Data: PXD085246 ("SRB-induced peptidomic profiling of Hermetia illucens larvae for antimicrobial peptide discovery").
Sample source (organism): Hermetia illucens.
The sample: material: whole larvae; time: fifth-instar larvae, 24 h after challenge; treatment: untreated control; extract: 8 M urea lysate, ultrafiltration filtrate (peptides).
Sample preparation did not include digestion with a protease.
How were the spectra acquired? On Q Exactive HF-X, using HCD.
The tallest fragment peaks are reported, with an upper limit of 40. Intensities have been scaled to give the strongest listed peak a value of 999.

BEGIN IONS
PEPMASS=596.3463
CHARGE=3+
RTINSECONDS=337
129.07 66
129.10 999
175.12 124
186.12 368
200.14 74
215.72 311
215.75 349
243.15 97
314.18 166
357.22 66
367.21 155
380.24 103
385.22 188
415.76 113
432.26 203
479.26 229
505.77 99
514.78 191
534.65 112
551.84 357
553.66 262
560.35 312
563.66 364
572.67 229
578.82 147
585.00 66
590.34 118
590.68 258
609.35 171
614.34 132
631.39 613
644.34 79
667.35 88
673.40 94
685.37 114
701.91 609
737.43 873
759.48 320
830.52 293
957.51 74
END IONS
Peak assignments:
175.12	y1 +R
432.26	y4 +AVS
560.35	y5 +K
631.39	y6 +A
759.48	y7 +K
380.24	y7(2+)
830.52	y8 +A
415.76	y8(2+)
551.84	y11(2+) +SGK
609.35	y12(2+) +D
673.40	y13(2+) +K
701.91	y14(2+) +G
737.43	y15(2+) +A
534.65	y16(3+) +K
553.66	y17(3+) +G
572.67	y18(3+) +G
129.07	b2 +AG
314.18	b4 +GK
385.22	b5 +A
685.37	b8 +GKD
957.51	b11 +SGK
479.26	b11(2+)
514.78	b12(2+) +A
578.82	b13(2+) +K
614.34	b14(2+) +A
367.21	b5-18
667.35	b8-18
505.77	b12-18(2+)
357.22	a5
590.34	prec-18(3+)
590.68	prec-17(3+)
186.12	GK internal
200.14	KA internal
243.15	GGK internal
First choice: AGGKAGKDSGKAKAKAVSR (99%)
PTMs: none
Formula: C74H135N27O24
Calculated monoisotopic mass: 1786.0173 Da
Bond coverage: 14 of 18
Protein: Histone H2A (HERILL_LOCUS12911, A0A7R8V2G8)
Residues: 2-20
Precursor neutral mass: 1786.017 Da
Order taken from the database: S9-K11, A16-S18